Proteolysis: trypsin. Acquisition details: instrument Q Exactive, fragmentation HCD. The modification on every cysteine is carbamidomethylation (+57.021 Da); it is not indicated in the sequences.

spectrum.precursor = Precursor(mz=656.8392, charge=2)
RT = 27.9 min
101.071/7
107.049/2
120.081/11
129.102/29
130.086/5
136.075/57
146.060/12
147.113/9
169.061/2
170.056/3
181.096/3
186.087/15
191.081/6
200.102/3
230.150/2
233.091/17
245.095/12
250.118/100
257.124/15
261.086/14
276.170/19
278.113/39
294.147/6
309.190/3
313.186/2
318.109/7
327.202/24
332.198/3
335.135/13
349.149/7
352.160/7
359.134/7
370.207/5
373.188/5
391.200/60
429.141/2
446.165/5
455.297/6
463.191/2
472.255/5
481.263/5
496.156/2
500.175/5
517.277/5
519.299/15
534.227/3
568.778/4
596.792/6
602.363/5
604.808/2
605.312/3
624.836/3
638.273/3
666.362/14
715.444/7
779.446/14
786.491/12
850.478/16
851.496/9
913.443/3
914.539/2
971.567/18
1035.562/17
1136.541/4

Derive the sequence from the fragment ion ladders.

The neutral mass is 1311.664 Da for the 2+ precursor at m/z 656.8392.

y series from the C-terminal end, starting value H2O + H+ (19.018):
y1 147.113: +128.095 = K
y2 294.147: +147.034 = M(+15.99)
y3 391.200: +97.053 = P
y4 519.299: +128.099 = K
y5 666.362: +147.063 = F
y6 779.446: +113.084 = L/I
y7 850.478: +71.032 = A
y9 1035.562: +185.084 = a mass that would fit A + N, or G + Q
MH+ minus the last y ion: 277.11 = a mass that would fit N + Y

b ions in order from the N-terminus, measured from a proton (1.007):
b2 278.113: +277.106 = a mass that would fit N + Y
b3 335.135: +57.022 = G
b4 463.191: +128.056 = Q
b5 534.227: +71.036 = A

Combined: {277.106}GQALFKPM[Oxidation]K. These steps give only the mass of each gap. L = Leu or Ile.

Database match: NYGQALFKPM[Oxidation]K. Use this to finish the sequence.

277.106 = NY (calculated 277.106)
Whole peptide: calculated 1311.665 Da, measured 1311.664.

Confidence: very strong, 98%
Explained peaks:
101.071,Q immonium
120.081,F immonium
129.102,y1-H2O+
130.086,y1-NH3+
136.075,Y immonium
147.113,y1+
186.087,int. GQ
200.102,int. QA
230.150,y2-CH4SO+
245.095,int. PM[Oxidation]
250.118,a2+
257.124,int. GQA
261.086,b2-NH3+
276.170,int. FK
278.113,b2+
294.147,y2+
313.186,int. QAL
318.109,b3-NH3+
327.202,y3-CH4SO+
332.198,int. ALF
335.135,b3+
349.149,int. YGQ
370.207,int. GQAL
373.188,y3-H2O+
391.200,y3+
446.165,b4-NH3+
455.297,y4-CH4SO+
463.191,b4+
481.263,y8-NH3++
519.299,y4+
534.227,b5+
602.363,y5-CH4SO+
624.836,precursor-CH4SO++
666.362,y5+
715.444,y6-CH4SO+
779.446,y6+
850.478,y7+
914.539,y8-CH4SO+
971.567,y9-CH4SO+
1035.562,y9+